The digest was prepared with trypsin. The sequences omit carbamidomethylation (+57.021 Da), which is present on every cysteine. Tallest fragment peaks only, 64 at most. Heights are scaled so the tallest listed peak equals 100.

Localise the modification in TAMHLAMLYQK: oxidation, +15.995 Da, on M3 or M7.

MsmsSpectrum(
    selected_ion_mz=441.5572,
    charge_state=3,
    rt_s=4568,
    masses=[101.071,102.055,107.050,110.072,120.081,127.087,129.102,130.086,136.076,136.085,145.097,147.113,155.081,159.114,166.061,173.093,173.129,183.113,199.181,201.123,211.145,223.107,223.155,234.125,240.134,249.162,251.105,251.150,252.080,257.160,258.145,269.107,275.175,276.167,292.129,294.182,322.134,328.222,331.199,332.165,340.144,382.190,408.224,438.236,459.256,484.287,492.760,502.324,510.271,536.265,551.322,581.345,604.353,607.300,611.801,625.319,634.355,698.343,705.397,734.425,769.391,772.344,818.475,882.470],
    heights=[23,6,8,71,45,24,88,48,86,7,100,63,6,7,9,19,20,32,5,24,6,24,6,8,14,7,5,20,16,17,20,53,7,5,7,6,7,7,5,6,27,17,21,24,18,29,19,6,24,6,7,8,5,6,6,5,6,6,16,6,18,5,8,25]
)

The peptide is TAMHLAM(+15.99)LYQK, with the modification on M7. Fits M7, not M3: y(8)²⁺ at 510.271, y(6) at 769.391 and y(7) at 882.470.

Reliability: 99%
Identified fragments:
145.097,a(2)
129.102,y(1)-H2O
136.076,imm Y
110.072,imm H
147.113,y(1)
269.107,internal-MH
130.086,y(1)-NH3
340.144,internal-AMH
882.470,y(7)
438.236,y(3)
510.271,y(8)²⁺
101.071,imm Q
251.150,internal-HL
258.145,y(2)-NH3
173.093,b(2)
769.391,y(6)
382.190,internal-MHL
257.160,y(2)-H2O
705.397,y(6)-CH4SO
818.475,y(7)-CH4SO
275.175,y(2)
292.129,internal-YQ
551.322,y(4)
332.165,internal-LAM(+15.99)
634.355,y(5)-CH4SO
698.343,y(5)
607.300,b(6)-H2O
536.265,b(5)-H2O
155.081,b(2)-H2O
223.155,internal-HL-CO
772.344,b(7)
625.319,b(6)
276.167,y(4)²⁺